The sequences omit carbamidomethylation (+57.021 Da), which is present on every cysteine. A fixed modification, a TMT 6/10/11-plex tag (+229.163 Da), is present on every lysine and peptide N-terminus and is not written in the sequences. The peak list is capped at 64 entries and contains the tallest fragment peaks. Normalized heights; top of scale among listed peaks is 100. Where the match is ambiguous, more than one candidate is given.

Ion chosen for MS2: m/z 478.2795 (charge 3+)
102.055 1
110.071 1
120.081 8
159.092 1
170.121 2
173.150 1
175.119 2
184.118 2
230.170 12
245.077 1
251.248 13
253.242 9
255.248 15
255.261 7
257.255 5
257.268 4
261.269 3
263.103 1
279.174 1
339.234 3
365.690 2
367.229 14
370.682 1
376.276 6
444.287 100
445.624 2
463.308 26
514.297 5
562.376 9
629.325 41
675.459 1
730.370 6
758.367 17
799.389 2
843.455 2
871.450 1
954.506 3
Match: HFDELVSK
Probability correct: 99%
PTMs: only the fixed ones
Monoisotopic mass: 1431.8128 Da
Mass error: +2.7 ppm
Bond coverage: 7 of 7
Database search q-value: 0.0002
Observed mass: 1431.817 Da
Assigned peaks:
- 102.06: Imm-E
- 110.07: Imm-H
- 120.08: Imm-F
- 184.12: b1++
- 230.17: tag ion
- 245.08: DE internal
- 263.10: FD internal
- 339.23: a1+
- 367.23: b1+
- 370.68: b4-H2O++
- 376.28: y1+
- 463.31: y2+
- 514.30: b2+
- 562.38: y3+
- 629.33: b3+
- 675.46: y4+
- 730.37: a4+
- 758.37: b4+
- 843.46: a5+
- 871.45: b5+

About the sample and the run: The sample is from Cyprinodon variegatus. Sample details: run type: fraction series; material: liver; sex: male; TMT mix: 5 ethinyl estradiol 100 ng/L pools and 5 solvent control (DMSO) pools; time: 7 days exposure. Enzyme: trypsin. Spectra were acquired on LTQ Orbitrap Elite.